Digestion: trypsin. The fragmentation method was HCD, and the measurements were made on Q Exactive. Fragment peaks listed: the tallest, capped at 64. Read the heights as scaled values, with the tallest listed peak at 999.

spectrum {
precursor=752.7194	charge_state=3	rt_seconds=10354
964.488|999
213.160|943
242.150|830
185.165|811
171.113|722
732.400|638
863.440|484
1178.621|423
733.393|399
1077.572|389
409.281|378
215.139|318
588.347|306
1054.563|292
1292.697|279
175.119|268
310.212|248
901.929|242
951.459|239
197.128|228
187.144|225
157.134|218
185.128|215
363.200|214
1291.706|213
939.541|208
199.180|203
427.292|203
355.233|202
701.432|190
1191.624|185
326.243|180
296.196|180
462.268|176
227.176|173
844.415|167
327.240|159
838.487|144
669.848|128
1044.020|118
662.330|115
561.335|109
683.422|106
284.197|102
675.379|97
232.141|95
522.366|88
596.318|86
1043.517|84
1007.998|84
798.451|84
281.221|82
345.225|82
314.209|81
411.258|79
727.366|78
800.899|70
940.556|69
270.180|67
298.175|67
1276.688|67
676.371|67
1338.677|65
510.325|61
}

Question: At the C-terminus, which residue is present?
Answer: Arginine, R.

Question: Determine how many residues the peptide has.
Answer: It contains 21 residues.

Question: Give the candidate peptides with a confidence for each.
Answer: AVALVDSFDFHDTHLGSVLGR (99%)

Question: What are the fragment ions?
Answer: 171.113 = b(2) | 175.119 = y(1) | 232.141 = y(2) | 242.150 = b(3) | 270.180 = int(VLG) | 284.197 = int(VAL) | 327.240 = a(4) | 345.225 = y(3) | 355.233 = b(4) | 588.347 = y(6) | 596.318 = y(11)^2+ | 669.848 = y(12)^2+ | 683.422 = y(7)-H2O | 701.432 = y(7) | 727.366 = y(13)^2+ | 800.899 = y(14)^2+ | 838.487 = y(8) | 844.415 = y(15)^2+ | 901.929 = y(16)^2+ | 939.541 = y(9) | 951.459 = y(17)^2+ | 1007.998 = y(18)^2+ | 1043.517 = y(19)^2+ | 1044.020 = y(19)^2+ isotope | 1054.563 = y(10) | 1191.624 = y(11) | 1338.677 = y(12)

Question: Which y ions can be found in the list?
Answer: y1, y2, y3, y6, y7, y8, y9, y10, y11, y12, y13, y14, y15, y16, y17, y18 and y19.